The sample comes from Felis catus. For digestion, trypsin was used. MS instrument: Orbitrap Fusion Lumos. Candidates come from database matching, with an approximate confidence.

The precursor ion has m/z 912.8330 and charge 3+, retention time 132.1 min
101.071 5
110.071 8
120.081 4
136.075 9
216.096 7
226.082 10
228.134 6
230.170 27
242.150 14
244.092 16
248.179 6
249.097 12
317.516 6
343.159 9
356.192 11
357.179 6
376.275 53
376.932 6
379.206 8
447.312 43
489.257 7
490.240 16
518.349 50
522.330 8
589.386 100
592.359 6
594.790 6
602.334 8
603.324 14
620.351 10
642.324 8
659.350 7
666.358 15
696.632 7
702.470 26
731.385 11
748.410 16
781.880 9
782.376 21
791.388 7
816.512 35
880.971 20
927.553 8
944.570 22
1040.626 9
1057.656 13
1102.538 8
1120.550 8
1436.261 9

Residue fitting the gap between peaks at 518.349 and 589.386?
For a gap of 71.037, the match is alanine (A), with residue mass 71.037.

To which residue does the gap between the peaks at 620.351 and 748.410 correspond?
Gap 128.059: glutamine (Q), residue mass 128.059.

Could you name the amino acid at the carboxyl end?
K, lysine.

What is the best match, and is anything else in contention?
QHLQIQSSQSSLNEVIQNIAAAK[TMT6plex]
Est. probability: 99%

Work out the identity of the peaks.
589.386 (y4), 376.275 (y1), 518.349 (y3), 447.312 (y2), 816.512 (y6), 230.170 (cleaved tag), 702.470 (y5), 944.570 (y7), 782.376 (b14-NH3++), 490.240 (b4-NH3), 244.092 (NE internal), 748.410 (b6), 603.324 (b5-NH3), 242.150 (LQ internal), 1057.656 (y8), 249.097 (b2-NH3), 356.192 (IQN internal), 731.385 (b6-NH3), 226.082 (NE-H2O internal), 620.351 (b5), 343.159 (NEV internal), 781.880 (b14-H2O++), 1040.626 (y8-NH3), 379.206 (b3), 110.071 (Imm-H), 602.334 (b5-H2O), 927.553 (y7-NH3), 489.257 (b4-H2O), 216.096 (QS internal), 592.359 (a5), 228.134 (LN internal), 357.179 (LNE internal), 101.071 (a1)

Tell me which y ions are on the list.
y1, y2, y3, y4, y5, y6, y7 and y8.

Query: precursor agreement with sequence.
With a calculated m/z of 912.8329, the error comes to +0.1 ppm.

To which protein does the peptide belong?
Glycine N-acyltransferase-like protein (GLYAT, A0ABI7YFY7), residues 99 to 121.